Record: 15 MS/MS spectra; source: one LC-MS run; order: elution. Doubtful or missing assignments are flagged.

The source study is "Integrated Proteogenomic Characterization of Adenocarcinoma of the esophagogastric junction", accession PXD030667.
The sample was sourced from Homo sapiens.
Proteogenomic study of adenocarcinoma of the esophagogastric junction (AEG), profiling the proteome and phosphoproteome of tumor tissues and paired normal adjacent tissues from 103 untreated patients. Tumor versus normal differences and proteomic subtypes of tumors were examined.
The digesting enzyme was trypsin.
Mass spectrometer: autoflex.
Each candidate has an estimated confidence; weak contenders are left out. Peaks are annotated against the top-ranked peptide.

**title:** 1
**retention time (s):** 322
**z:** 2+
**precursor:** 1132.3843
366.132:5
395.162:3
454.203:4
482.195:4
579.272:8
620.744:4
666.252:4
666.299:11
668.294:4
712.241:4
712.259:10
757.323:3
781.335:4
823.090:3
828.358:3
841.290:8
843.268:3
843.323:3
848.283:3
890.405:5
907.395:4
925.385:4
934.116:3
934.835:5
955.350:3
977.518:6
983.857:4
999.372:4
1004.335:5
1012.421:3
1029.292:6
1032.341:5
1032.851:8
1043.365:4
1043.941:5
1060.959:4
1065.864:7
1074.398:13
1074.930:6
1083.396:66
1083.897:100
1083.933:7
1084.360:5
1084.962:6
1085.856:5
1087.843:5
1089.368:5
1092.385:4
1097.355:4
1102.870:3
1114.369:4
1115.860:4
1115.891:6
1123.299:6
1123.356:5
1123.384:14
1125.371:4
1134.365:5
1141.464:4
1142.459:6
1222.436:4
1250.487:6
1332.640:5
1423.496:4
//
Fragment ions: 579.272 = y5, 666.299 = y6 +S, 781.335 = y7 +D, 925.385 = y9 +GS, 1141.464 = y11 +SE, 1423.496 = y13 +S[Phospho]D, 712.241 = y13(2+), 1032.341 = y19(2+), 395.162 = b4, 482.195 = b5 +S, 712.259 = b7 +DD, 841.290 = b8 +E, 1123.299 = b10 +S[Phospho]D, 843.268 = b16(2+), 454.203 = a5, 1083.396 = prec-H3PO4(2+), 1123.384 = prec-H2O(2+), 1032.851 = y19(2+)+i, 1083.897 = prec-H3PO4(2+)+i
Suggested sequence: AEGHSDDES[Phospho]DSEGSDSESTSR (likely, 80%); alternatively AEGHSDDESDS[Phospho]EGSDSESTSR (unlikely, 20%)
The peaks do not settle the modification site.
Observed mass: 2262.754 Da

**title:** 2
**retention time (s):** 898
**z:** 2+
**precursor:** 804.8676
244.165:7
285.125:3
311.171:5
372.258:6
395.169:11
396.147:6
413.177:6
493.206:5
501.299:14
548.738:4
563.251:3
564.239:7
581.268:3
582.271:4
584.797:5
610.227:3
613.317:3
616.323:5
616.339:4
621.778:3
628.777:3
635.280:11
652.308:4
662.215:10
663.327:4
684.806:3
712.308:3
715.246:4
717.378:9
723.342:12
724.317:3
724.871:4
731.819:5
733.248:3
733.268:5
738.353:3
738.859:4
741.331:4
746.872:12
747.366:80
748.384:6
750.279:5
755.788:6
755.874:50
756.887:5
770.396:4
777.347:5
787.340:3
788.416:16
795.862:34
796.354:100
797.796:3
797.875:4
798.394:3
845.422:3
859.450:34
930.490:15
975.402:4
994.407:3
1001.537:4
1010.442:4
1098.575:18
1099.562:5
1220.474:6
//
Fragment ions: 244.165 = y2 +PK, 372.258 = y3 +K, 501.299 = y4 +E, 616.323 = y5 +D, 717.378 = y6 +T, 788.416 = y7 +A, 859.450 = y8 +A, 930.490 = y9 +A, 1001.537 = y10 +A, 1098.575 = y11 +P, 750.279 = b8, 731.819 = b15(2+), 770.396 = y7-H2O, 663.327 = y14-H3PO4(2+), 413.177 = b5-H3PO4, 581.268 = b7-H3PO4, 662.215 = b7-NH3, 652.308 = b8-H3PO4, 733.248 = b8-NH3, 723.342 = b9-H3PO4, 975.402 = b11-H2O, 1010.442 = b12-H3PO4, 755.874 = prec-H3PO4(2+), 795.862 = prec-H2O(2+), 796.354 = prec-NH3(2+), 311.171 = int(PAAA)
Suggested sequence: QGTGS[Phospho]PAAAATDEKPK (likely, 65%); alternatively QGT[Phospho]GSPAAAATDEKPK (unlikely, 35%)
The peaks do not settle the modification site.
Observed mass: 1607.721 Da

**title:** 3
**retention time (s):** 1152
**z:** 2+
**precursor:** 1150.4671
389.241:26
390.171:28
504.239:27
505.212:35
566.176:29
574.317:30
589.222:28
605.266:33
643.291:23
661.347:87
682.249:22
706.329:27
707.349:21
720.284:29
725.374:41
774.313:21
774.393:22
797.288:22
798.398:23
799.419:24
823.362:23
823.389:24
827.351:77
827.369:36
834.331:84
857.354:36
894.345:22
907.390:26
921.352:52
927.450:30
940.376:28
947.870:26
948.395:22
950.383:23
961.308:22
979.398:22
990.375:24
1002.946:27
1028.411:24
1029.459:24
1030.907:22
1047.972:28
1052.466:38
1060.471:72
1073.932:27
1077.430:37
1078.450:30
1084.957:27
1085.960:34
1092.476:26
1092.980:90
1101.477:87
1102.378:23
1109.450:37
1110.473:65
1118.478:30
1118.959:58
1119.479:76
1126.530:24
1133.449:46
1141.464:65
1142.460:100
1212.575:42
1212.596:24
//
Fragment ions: 389.241 = y3 +LEK, 574.317 = y5 +QG, 661.347 = y6 +S, 798.398 = y7 +H, 927.450 = y8 +E, 1212.575 = y11 +PST, 390.171 = b3 +M[Oxidation]LE, 605.266 = b5 +NT, 720.284 = b6 +D, 834.331 = b7 +N, 921.352 = b8 +S, 1077.430 = b19(2+), 990.375 = b9-H3PO4, 1028.411 = b19-H3PO4(2+), 1101.477 = prec-H3PO4(2+), 1141.464 = prec-H2O(2+)
Suggested sequence: M[Oxidation]LENTDNSS[Phospho]PSTEHSQGLEK (probable, 95%)
Modifications: oxidation on M1 and phosphorylation on S9 | Share of listed intensity explained: 30% | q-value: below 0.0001 | Observed mass: 2298.920 Da

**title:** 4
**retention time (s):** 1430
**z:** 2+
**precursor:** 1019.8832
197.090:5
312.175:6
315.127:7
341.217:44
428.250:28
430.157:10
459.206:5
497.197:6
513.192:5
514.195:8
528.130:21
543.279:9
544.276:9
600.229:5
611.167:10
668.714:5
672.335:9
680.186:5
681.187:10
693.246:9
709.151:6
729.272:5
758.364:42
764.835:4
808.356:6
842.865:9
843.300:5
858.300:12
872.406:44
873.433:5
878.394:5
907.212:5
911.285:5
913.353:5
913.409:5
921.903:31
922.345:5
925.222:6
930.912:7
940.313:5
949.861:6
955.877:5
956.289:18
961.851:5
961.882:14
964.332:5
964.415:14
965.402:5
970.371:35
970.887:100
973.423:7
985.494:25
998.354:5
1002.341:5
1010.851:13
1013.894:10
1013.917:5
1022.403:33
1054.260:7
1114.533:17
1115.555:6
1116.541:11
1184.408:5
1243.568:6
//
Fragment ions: 341.217 = y3 +PPK, 428.250 = y4 +S, 543.279 = y5 +D, 758.364 = y7 +SQ, 872.406 = y8 +N, 985.494 = y9 +L, 1114.533 = y10 +E, 1243.568 = y11 +E, 528.130 = b5, 709.151 = b6 +T[Phospho], 925.222 = b8 +SE, 1054.260 = b9 +E, 764.835 = y14-H3PO4(2+), 808.356 = y15-H3PO4(2+), 315.127 = b4-H3PO4, 430.157 = b5-H3PO4, 611.167 = b6-H3PO4, 907.212 = b8-H2O, 956.289 = b9-H3PO4, 970.887 = prec-H3PO4(2+), 459.206 = int(SEEL)
Suggested sequence: S[Phospho]ASSDT[Phospho]SEELNSQDSPPK (possible, 40%); alternatively SAS[Phospho]SDT[Phospho]SEELNSQDSPPK (unlikely, 25%); alternatively SASS[Phospho]DT[Phospho]SEELNSQDSPPK (unlikely, 20%); alternatively S[Phospho]ASSDTS[Phospho]EELNSQDSPPK (unlikely, 5%)
The peaks do not settle the modification site.
Observed mass: 2037.752 Da

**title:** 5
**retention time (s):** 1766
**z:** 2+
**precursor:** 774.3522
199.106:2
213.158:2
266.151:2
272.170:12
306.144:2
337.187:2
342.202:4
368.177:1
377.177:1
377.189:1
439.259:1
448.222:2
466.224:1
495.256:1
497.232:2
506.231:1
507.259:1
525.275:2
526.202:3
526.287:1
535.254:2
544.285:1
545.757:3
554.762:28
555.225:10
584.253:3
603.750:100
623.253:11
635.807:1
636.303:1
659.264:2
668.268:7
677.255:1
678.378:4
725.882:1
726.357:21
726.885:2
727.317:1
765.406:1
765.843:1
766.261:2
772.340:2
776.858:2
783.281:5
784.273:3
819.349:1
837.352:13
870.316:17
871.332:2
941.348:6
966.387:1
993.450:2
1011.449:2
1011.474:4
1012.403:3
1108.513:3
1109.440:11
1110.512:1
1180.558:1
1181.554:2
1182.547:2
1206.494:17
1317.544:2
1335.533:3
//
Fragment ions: 272.170 = y2 +PR, 526.202 = y4 +SS[Phospho], 623.253 = y5 +P, 783.281 = y6 +C[Carbamidomethyl], 870.316 = y7 +S, 941.348 = y8 +A, 1109.440 = y10 +PA, 555.225 = y10(2+), 1206.494 = y11 +P, 603.750 = y11(2+), 1335.533 = y12 +E, 668.268 = y12(2+), 213.158 = b2 +VI, 342.202 = b3 +E, 439.259 = b4 +P, 678.378 = b7 +PAA, 765.406 = b8 +S, 525.275 = y5-H3PO4, 766.261 = y6-NH3, 772.340 = y7-H3PO4, 1011.474 = y10-H3PO4, 506.231 = y10-H3PO4(2+), 1108.513 = y11-H3PO4, 554.762 = y11-H3PO4(2+), 659.264 = y12-H2O(2+), 765.843 = prec-NH3(2+), 266.151 = int(PPA), 337.187 = int(PPAA)
Suggested sequence: VIEPPAASC[Carbamidomethyl]PSS[Phospho]PR (probable, 90%); alternatively VIEPPAASC[Carbamidomethyl]PS[Phospho]SPR (unlikely, 5%)
The peaks do not settle the modification site.
Modifications: carbamidomethylation on C9 and phosphorylation on S12 | Share of listed intensity explained: 74% | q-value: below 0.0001 | Observed mass: 1546.690 Da

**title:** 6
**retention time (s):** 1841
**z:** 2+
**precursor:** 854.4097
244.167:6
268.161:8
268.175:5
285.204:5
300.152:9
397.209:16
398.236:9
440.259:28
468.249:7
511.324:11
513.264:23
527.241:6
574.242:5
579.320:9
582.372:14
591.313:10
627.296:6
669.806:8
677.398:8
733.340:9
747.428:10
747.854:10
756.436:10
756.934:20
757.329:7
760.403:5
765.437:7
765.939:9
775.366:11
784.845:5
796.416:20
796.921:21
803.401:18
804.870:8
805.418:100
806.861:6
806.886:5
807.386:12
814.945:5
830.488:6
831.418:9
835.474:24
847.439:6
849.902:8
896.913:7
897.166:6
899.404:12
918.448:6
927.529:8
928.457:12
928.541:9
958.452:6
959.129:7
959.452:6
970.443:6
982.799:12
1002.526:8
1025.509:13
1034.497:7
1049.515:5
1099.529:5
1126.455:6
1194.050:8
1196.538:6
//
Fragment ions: 244.167 = y2 +PK, 511.324 = y5 +PGL, 775.366 = y7 +PS[Phospho], 1126.455 = y10 +PSS[Phospho], 285.204 = b2 +KR, 582.372 = b5 +PSL, 677.398 = y7-H3PO4, 268.175 = b2-NH3, 835.474 = b8-H3PO4, 1099.529 = b10-H3PO4, 627.296 = b12-H3PO4(2+), 805.418 = prec-H3PO4(2+)
Suggested sequence: KRPSLPSS[Phospho]PS[Phospho]PGLPK (likely, 70%); alternatively KRPSLPS[Phospho]SPS[Phospho]PGLPK (unlikely, 20%)
The peaks do not settle the modification site.
Observed mass: 1706.805 Da

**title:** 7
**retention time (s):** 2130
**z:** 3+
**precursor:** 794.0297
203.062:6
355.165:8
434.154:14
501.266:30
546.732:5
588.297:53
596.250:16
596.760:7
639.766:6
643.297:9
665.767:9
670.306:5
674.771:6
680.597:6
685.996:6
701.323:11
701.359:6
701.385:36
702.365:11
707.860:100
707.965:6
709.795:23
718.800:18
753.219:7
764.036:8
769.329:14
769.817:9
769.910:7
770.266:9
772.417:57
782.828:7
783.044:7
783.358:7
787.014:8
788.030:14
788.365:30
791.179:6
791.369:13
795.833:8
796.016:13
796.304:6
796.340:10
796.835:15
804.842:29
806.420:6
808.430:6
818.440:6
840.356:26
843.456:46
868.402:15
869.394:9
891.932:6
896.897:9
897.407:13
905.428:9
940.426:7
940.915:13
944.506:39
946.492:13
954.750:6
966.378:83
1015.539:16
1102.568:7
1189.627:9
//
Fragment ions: 501.266 = y4, 588.297 = y5 +S, 701.385 = y6 +L, 772.417 = y7 +A, 843.456 = y8 +A, 944.506 = y9 +T, 1015.539 = y10 +A, 1102.568 = y11 +S, 707.860 = y15(2+), 770.266 = b6, 434.154 = b7(2+) +P, 966.378 = b8 +V, 596.250 = b11(2+) +PGA, 639.766 = b12(2+) +S, 718.800 = b14(2+) +SA, 769.329 = b15(2+) +T, 804.842 = b16(2+) +A, 840.356 = b17(2+) +A, 896.897 = b18(2+) +L, 940.426 = b19(2+) +S, 868.402 = b8-H3PO4, 674.771 = b13-NH3(2+), 709.795 = b14-H2O(2+), 795.833 = b16-H2O(2+), 796.340 = b16-NH3(2+), 791.369 = b17-H3PO4(2+), 788.030 = prec-H2O(3+), 788.365 = prec-NH3(3+), 796.835 = b16-NH3(2+)+i
Suggested sequence: T[Phospho]DKTDEPVPGASSATAALSPQEK (likely, 75%); alternatively TDKT[Phospho]DEPVPGASSATAALSPQEK (unlikely, 20%)
The peaks do not settle the modification site.
Observed mass: 2379.067 Da

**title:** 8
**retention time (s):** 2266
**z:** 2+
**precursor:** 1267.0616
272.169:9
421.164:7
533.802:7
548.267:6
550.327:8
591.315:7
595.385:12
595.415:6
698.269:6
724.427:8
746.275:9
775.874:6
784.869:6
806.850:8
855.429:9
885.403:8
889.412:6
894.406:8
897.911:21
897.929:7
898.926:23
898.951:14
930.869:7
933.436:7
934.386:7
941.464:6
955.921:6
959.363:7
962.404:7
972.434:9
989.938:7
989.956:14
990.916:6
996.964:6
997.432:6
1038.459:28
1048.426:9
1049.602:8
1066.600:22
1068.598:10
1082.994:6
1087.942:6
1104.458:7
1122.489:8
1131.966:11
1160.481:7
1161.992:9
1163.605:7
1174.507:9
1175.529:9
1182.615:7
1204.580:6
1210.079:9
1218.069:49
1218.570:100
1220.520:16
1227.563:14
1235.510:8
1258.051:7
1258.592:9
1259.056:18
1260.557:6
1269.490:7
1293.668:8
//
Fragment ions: 272.169 = y2 +PR, 595.385 = y5 +PLL, 724.427 = y6 +E, 1066.600 = y9 +GER, 784.869 = y13(2+), 897.929 = y15(2+) +PE, 1038.459 = y18(2+) +GGS[Phospho], 1163.605 = y10-H2O, 1293.668 = y11-NH3, 775.874 = y13-H2O(2+), 889.412 = y15-NH3(2+), 972.434 = y16-H2O(2+), 1122.489 = b21-H2O(2+), 1218.069 = prec-H3PO4(2+), 1258.051 = prec-H2O(2+), 1218.570 = prec-H3PO4(2+)+i
Suggested sequence: LASADGGS[Phospho]PEEEEDGEREPLLPR (possible, 50%); alternatively LAS[Phospho]ADGGSPEEEEDGEREPLLPR (possible, 40%)
The peaks do not settle the modification site.
Observed mass: 2532.109 Da

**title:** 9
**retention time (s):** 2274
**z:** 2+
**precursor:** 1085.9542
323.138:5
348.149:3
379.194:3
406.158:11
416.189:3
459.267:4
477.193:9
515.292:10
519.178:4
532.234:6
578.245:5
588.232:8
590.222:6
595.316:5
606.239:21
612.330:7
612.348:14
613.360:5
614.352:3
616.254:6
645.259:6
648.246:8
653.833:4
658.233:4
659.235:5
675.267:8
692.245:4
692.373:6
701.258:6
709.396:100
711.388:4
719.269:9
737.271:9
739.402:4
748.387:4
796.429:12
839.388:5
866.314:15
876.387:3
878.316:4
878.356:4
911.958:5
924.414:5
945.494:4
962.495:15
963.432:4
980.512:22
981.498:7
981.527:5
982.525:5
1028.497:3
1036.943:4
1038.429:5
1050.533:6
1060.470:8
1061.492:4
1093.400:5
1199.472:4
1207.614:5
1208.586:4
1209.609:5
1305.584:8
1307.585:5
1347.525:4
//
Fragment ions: 515.292 = y5, 612.348 = y6 +P, 709.396 = y7 +P, 796.429 = y8 +S, 980.512 = y10 +PS, 1305.584 = y13 +GTS[Phospho], 348.149 = b3 +EAF, 477.193 = b4 +E, 606.239 = b5 +E, 737.271 = b6 +M, 866.314 = b7 +E, 595.316 = y6-NH3, 692.373 = y7-NH3, 962.495 = y10-H2O, 1207.614 = y13-H3PO4, 588.232 = b5-H2O, 719.269 = b6-H2O, 1093.400 = b10-H3PO4, 578.245 = a5, 379.194 = int(SPPP), 406.158 = int(FEE)
Suggested sequence: EAFEEMEGTS[Phospho]PSSPPPSGVR (likely, 75%); alternatively EAFEEMEGT[Phospho]SPSSPPPSGVR (unlikely, 10%); alternatively EAFEEMEGTSPS[Phospho]SPPPSGVR (unlikely, 10%)
The peaks do not settle the modification site.
Observed mass: 2169.894 Da

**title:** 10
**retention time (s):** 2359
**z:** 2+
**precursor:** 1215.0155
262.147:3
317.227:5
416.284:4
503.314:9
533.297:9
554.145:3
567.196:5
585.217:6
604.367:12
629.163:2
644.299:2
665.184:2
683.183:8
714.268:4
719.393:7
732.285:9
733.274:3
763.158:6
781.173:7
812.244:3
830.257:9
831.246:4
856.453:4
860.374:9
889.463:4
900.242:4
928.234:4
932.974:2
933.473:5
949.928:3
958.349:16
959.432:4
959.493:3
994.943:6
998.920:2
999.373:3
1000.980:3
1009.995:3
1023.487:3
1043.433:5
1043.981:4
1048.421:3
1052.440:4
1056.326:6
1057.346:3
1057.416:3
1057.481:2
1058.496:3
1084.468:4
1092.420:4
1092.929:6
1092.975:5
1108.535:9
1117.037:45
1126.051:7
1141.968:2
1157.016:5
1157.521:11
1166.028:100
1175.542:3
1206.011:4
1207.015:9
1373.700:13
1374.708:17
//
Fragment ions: 416.284 = y4, 503.314 = y5 +S, 604.367 = y6 +T, 719.393 = y7 +D, 856.453 = y8 +H, 1373.700 = y13, 889.463 = y16(2+) +EFK, 932.974 = y17(2+) +S, 1023.487 = y18(2+) +T[Phospho], 781.173 = b6, 928.234 = b7 +F, 1056.326 = b8 +K, 1092.420 = b19(2+), 1141.968 = b20(2+) +V, 1058.496 = y19-NH3(2+), 554.145 = b5-H3PO4, 683.183 = b6-H3PO4, 763.158 = b6-H2O, 830.257 = b7-H3PO4, 958.349 = b8-H3PO4, 1048.421 = b18-NH3(2+), 1043.433 = b19-H3PO4(2+), 1092.975 = b20-H3PO4(2+), 900.242 = a7, 1166.028 = prec-H3PO4(2+), 1206.011 = prec-H2O(2+), 1092.929 = b19(2+)+i, 1374.708 = y13+i
Suggested sequence: S[Phospho]EST[Phospho]SEFKPGYSLHDTSVAVK (possible, 45%); alternatively S[Phospho]ES[Phospho]TSEFKPGYSLHDTSVAVK (unlikely, 25%); alternatively SES[Phospho]T[Phospho]SEFKPGYSLHDTSVAVK (unlikely, 20%); alternatively S[Phospho]ESTS[Phospho]EFKPGYSLHDTSVAVK (unlikely, 5%)
The peaks do not settle the modification site.
Observed mass: 2428.016 Da

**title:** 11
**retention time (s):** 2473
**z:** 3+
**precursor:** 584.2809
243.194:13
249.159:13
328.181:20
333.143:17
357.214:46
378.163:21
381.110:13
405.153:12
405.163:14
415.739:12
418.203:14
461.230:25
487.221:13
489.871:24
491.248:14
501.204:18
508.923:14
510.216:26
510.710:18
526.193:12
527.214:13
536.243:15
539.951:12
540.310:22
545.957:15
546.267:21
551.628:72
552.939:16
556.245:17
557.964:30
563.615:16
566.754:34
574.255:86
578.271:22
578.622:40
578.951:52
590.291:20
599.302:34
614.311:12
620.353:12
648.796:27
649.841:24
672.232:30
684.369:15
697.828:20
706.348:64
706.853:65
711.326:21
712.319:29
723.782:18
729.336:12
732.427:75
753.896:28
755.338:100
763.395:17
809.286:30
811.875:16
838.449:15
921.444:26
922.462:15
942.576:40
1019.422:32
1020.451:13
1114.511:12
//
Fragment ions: 418.203 = y3 +QDR, 672.232 = y5 +SS[Phospho], 809.286 = y6 +H, 405.153 = y6(2+), 1019.422 = y8 +PL, 510.216 = y8(2+), 566.754 = y9(2+) +L, 697.828 = y11(2+) +VY, 755.338 = y12(2+) +D, 811.875 = y13(2+) +I, 357.214 = b3 +KID, 732.427 = b6 +VYL, 942.576 = b8 +PL, 540.310 = b9(2+) +H, 487.221 = y4-H3PO4, 574.255 = y5-H3PO4, 711.326 = y6-H3PO4, 921.444 = y8-H3PO4, 461.230 = y8-H3PO4(2+), 501.204 = y8-H2O(2+), 1114.511 = y9-H2O, 599.302 = y10-H3PO4(2+), 706.348 = y12-H3PO4(2+), 551.628 = prec-H3PO4(3+), 578.622 = prec-NH3(3+), 378.163 = int(DVY), 491.248 = int(IDVY), 578.951 = prec-NH3(3+)+i, 706.853 = y12-H3PO4(2+)+i
Suggested sequence: KIDVYLPLHSS[Phospho]QDR (probable, 90%); alternatively KIDVYLPLHS[Phospho]SQDR (unlikely, 10%)
The peaks do not settle the modification site.
Modifications: phosphorylation on S11 | Share of listed intensity explained: 64% | Observed mass: 1749.821 Da

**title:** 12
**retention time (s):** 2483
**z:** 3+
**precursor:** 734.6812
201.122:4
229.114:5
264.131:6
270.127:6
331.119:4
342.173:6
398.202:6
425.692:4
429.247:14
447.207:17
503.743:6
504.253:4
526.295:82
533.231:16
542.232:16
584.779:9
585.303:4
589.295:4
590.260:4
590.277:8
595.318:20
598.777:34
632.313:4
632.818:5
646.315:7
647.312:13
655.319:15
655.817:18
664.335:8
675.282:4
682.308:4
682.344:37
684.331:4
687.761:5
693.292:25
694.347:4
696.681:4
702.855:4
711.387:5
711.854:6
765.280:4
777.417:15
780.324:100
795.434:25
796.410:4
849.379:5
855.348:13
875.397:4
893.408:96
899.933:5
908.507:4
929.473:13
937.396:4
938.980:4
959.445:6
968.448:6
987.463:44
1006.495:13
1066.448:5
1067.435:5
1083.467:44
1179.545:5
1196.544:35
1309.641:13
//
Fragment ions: 429.247 = y4, 526.295 = y5 +P, 693.292 = y6 +S[Phospho], 780.324 = y7 +S, 893.408 = y8 +L, 447.207 = y8(2+), 1006.495 = y9 +I, 503.743 = y9(2+), 987.463 = y18(2+), 229.114 = b2 +DL, 1083.467 = b10, 542.232 = b10(2+), 1196.544 = b11 +L, 598.777 = b11(2+), 1309.641 = b12 +I, 655.319 = b12(2+), 711.854 = b13(2+) +L, 595.318 = y6-H3PO4, 675.282 = y6-H2O, 682.344 = y7-H3PO4, 795.434 = y8-H3PO4, 875.397 = y8-H2O, 908.507 = y9-H3PO4, 849.379 = b8-H2O, 937.396 = b9-NH3, 1066.448 = b10-NH3, 533.231 = b10-H2O(2+), 590.260 = b11-NH3(2+), 646.315 = b12-H2O(2+), 702.855 = b13-H2O(2+), 201.122 = a2, 655.817 = b12(2+)+i
Suggested sequence: DLGTQNHTSELILSS[Phospho]PPGQK (probable, 90%)
Modifications: phosphorylation on S15 | Share of listed intensity explained: 79% | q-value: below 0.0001 | Observed mass: 2201.022 Da

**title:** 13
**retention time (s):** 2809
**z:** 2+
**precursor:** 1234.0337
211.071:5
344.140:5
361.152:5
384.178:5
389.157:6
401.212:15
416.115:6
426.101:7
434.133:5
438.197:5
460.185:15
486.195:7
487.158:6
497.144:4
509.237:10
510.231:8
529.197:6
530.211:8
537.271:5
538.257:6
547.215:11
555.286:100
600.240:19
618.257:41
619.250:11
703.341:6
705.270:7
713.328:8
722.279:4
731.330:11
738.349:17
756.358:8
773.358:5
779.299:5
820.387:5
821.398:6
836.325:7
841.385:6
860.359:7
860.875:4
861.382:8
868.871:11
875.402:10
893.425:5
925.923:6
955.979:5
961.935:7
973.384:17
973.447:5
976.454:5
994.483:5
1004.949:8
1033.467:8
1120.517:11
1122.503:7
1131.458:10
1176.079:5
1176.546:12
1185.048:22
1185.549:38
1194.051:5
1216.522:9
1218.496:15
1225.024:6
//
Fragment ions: 401.212 = y3 +PER, 555.286 = y5 +PG, 722.279 = y6 +S[Phospho], 779.299 = y7 +G, 836.325 = y8 +G, 973.384 = y9 +H, 1131.458 = y11 +GT, 1218.496 = y12 +S, 868.871 = y16(2+), 460.185 = b4, 547.215 = b5 +S, 618.257 = b6 +A, 731.330 = b7 +I, 973.447 = b9 +QN, 537.271 = y5-H2O, 538.257 = y5-NH3, 705.270 = y6-NH3, 738.349 = y8-H3PO4, 875.402 = y9-H3PO4, 976.454 = y10-H3PO4, 1033.467 = y11-H3PO4, 1120.517 = y12-H3PO4, 860.359 = y16-NH3(2+), 529.197 = b5-H2O, 600.240 = b6-H2O, 713.328 = b7-H2O, 841.385 = b8-H2O, 361.152 = a3, 703.341 = a7, 1185.048 = prec-H3PO4(2+), 1225.024 = prec-H2O(2+), 434.133 = int(DC[Carbamidomethyl]AS), 1185.549 = prec-H3PO4(2+)+i
Suggested sequence: LDC[Carbamidomethyl]ASAIQNYLSGTHGGS[Phospho]PGPER (confident, 99%)
Modifications: carbamidomethylation on C3 and phosphorylation on S18 | Share of listed intensity explained: 70% | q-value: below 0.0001 | Observed mass: 2466.053 Da

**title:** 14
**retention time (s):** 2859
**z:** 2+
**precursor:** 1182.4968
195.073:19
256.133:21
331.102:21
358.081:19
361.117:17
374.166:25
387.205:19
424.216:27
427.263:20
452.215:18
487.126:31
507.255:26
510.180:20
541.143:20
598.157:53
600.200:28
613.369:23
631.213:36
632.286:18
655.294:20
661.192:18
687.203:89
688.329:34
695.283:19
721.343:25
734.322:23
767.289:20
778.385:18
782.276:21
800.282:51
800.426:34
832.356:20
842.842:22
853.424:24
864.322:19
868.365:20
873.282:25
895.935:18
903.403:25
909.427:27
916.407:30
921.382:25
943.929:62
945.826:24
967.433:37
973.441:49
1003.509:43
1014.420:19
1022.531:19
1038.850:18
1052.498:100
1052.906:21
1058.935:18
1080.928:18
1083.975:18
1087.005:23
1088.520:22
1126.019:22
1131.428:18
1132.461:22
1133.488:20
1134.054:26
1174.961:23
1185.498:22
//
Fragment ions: 916.407 = y10, 973.441 = y11 +G, 687.203 = b5, 800.282 = b6 +L, 1022.531 = y12-CH4SO, 541.143 = b4-NH3, 782.276 = b6-H2O, 1131.428 = b9-H2O
Suggested sequence: AENY[Phospho]ELYSVELGPGPGGDM[Oxidation]AAK (possible, 60%)
Observed mass: 2362.979 Da

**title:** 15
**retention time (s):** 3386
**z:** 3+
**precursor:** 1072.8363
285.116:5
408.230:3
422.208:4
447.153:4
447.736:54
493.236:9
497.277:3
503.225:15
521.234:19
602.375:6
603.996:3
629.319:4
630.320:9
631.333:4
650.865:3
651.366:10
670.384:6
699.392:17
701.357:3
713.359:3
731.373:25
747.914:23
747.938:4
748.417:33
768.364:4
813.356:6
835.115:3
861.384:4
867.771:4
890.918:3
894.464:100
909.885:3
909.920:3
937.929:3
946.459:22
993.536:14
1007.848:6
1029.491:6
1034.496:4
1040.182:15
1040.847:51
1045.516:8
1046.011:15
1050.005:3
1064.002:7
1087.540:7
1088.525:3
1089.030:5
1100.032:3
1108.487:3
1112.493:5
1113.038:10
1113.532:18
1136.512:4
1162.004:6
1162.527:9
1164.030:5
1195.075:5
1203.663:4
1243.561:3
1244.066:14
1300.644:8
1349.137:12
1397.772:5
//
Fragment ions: 629.319 = y5, 894.464 = y8 +PPA, 447.736 = y8(2+), 993.536 = y9 +V, 497.277 = y9(2+), 1203.663 = y11 +PL, 650.865 = y12(2+) +P, 1397.772 = y13 +P, 699.392 = y13(2+), 747.914 = y14(2+) +P, 1045.516 = y19(2+), 1243.561 = y22(2+) +SQT[Phospho], 521.234 = b6, 731.373 = b8 +PI, 946.459 = b10 +SQ, 285.116 = b4-H2O, 503.225 = b6-H2O, 713.359 = b8-H2O, 1029.491 = b11-H3PO4, 493.236 = a6, 1040.182 = prec-H3PO4(3+), 748.417 = y14(2+)+i, 1046.011 = y19(2+)+i
Suggested sequence: ASGSFAPISQT[Phospho]PPSFS[Phospho]PPPPLVPPAPEDLR (likely, 70%); alternatively ASGSFAPISQT[Phospho]PPS[Phospho]FSPPPPLVPPAPEDLR (unlikely, 15%)
The peaks do not settle the modification site.
Observed mass: 3215.487 Da